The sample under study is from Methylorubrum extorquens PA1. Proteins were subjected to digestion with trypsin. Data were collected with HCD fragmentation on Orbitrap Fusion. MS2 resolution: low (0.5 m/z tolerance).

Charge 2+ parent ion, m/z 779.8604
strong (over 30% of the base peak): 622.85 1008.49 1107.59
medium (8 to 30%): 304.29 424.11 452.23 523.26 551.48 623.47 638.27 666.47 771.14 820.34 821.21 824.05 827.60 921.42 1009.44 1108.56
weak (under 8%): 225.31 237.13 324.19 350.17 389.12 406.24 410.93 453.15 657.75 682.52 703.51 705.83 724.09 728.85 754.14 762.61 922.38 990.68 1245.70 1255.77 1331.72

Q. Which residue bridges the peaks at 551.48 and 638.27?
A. The gap is 86.79, which matches serine (S), residue mass 87.03.

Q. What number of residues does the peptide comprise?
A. It has 15 residues.

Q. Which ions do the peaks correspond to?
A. 304.29 (y2+) | 820.34 (y8+) | 410.93 (y8++) | 921.42 (y9+) | 1008.49 (y10+) | 1107.59 (y11+) | 622.85 (y12++) | 1331.72 (y13+) | 666.47 (y13++) | 452.23 (b4+) | 551.48 (b5+) | 638.27 (b6+) | 1255.77 (b13+) | 424.11 (a4+) | 523.26 (a5+) | 771.14 (prec-H2O++) | 453.15 (b4+ M+1) | 821.21 (y8+ M+1) | 1009.44 (y10+ M+1)

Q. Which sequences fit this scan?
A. LNSHVSTGGSEGEER (0.99)

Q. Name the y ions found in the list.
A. y2, y8, y9, y10, y11, y12 and y13.